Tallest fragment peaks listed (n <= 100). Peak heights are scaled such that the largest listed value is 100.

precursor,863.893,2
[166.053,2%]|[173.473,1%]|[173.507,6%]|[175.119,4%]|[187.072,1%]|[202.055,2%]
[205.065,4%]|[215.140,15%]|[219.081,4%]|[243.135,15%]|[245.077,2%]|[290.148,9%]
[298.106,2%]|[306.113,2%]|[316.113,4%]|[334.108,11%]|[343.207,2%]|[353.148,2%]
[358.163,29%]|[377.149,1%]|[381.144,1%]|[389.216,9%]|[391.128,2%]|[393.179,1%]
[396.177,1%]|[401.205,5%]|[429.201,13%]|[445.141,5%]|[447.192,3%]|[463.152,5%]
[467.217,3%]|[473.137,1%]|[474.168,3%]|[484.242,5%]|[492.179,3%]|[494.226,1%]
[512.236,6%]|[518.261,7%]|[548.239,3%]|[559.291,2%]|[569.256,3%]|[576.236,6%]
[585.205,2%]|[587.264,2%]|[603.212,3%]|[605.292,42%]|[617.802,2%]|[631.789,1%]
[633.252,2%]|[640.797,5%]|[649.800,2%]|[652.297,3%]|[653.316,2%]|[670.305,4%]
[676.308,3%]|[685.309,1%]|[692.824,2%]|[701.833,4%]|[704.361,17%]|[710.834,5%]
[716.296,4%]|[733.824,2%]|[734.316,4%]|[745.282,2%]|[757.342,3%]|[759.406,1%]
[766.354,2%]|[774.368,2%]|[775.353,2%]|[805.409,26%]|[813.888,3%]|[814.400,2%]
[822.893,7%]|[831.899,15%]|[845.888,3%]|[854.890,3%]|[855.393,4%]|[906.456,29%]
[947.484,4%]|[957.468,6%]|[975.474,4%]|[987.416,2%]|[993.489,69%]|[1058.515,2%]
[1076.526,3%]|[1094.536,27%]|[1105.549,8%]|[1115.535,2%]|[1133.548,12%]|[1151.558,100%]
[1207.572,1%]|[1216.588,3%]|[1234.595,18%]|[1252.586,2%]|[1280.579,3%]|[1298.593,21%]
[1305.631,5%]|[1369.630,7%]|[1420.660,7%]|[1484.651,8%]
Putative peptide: LEDAM[Oxidation]GTSTTVSEVS[Formyl]R
Reliability: probable, 90%
Formula: C68H115N19O31S | Matched intensity: 82% | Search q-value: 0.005 | Protein: Paramyosin (MEDL_24660, A0A8S3RM96) | Residues: 76-91 | Species: Mytilus edulis | Neutral mass: 1725.771 Da | Stretches of unproven order: L1-E2
Assigned peaks: y1 (175.119) | int. DA (187.072) | int. M[Oxidation]G (205.065) | a2 (215.140) | int. AM[Oxidation] (219.081) | b2 (243.135) | int. ED (245.077) | y2 (290.148) | int. EDA-18 (298.106) | int. M[Oxidation]GT (306.113) | int. EDA (316.113) | int. DAM[Oxidation] (334.108) | b3 (358.163) | int. AM[Oxidation]GT (377.149) | y3 (389.216) | int. DAM[Oxidation]G (391.128) | a4 (401.205) | b4 (429.201) | int. EDAM[Oxidation] (463.152) | b5-64 (512.236) | y4 (518.261) | a5 (548.239) | b6-64 (569.256) | b5 (576.236) | y5 (605.292) | y12-64(2+) (617.802) | b6 (633.252) | y12-18(2+) (640.797) | y12(2+) (649.800) | b7-64 (670.305) | y13-18(2+) (676.308) | y6 (704.361) | b7-18 (716.296) | y14-18(2+) (733.824) | b8-64 (757.342) | y7 (805.409) | p-64(2+) (831.899) | p-18(2+) (854.890) | p-18(2+) isotope (855.393) | y8 (906.456) | y9-18 (975.474) | y9 (993.489) | y10-18 (1076.526) | y10 (1094.536) | y11-18 (1133.548) | y11 (1151.558) | y12-64 (1234.595) | y12-18 (1280.579) | y12 (1298.593) | y13-64 (1305.631) | y13 (1369.630) | y14-64 (1420.660) | y14 (1484.651)

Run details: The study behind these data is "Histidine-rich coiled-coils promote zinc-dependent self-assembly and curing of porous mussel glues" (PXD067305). Species sampled: Mytilus edulis. The proteins were cleaved with trypsin. Which instrument? Orbitrap Fusion.